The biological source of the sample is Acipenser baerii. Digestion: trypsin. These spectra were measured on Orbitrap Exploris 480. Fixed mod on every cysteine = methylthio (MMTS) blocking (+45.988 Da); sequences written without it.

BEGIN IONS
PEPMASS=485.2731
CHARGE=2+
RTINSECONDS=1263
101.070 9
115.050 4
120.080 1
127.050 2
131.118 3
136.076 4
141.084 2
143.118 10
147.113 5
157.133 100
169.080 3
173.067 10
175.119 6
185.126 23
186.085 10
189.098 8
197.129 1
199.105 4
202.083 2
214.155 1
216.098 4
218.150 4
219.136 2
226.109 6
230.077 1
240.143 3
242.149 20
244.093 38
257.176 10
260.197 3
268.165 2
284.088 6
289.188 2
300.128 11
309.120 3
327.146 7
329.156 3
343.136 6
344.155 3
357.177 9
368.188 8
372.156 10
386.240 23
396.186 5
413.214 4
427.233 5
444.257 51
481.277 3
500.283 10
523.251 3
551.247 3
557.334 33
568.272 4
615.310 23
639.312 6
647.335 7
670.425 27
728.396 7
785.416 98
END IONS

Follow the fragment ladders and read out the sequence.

The precursor's neutral mass is 968.532 Da, given m/z 485.2731 and charge 2+.

y ions, from the C-terminus, starting at water plus a proton (19.018):
y1 147.113: +128.095 = K
y2 218.150: +71.037 = A
y3 289.188: +71.038 = A
y4 386.240: +97.052 = P
y5 500.283: +114.043 = N
y6 615.310: +115.027 = D
y7 728.396: +113.086 = L/I
y8 785.416: +57.020 = G
Final y -> MH+: 184.12 = a gap that could be A + L/I

Stepping through the b ions from the N-terminus, beginning from a proton (1.007):
b2 185.126: +184.119 = a gap that could be A + L/I
b3 242.149: +57.023 = G

Reading, N- to C-terminus: <184.119>GLDNPAAK (unresolved stretches are given as masses). I and L are not distinguished.

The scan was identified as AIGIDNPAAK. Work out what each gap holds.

184.119 Da is AI, whose residues add up to 184.121.
Calculated mass 968.529 Da; observed 968.532 Da.

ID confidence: confident
Fragment assignments: 147.113 y1, 157.133 a2, 185.126 b2, 202.083 int DN-28, 214.155 a3, 218.150 y2, 230.077 int DN, 242.149 b3, 289.188 y3, 386.240 y4, 500.283 y5, 615.310 y6, 728.396 y7, 785.416 y8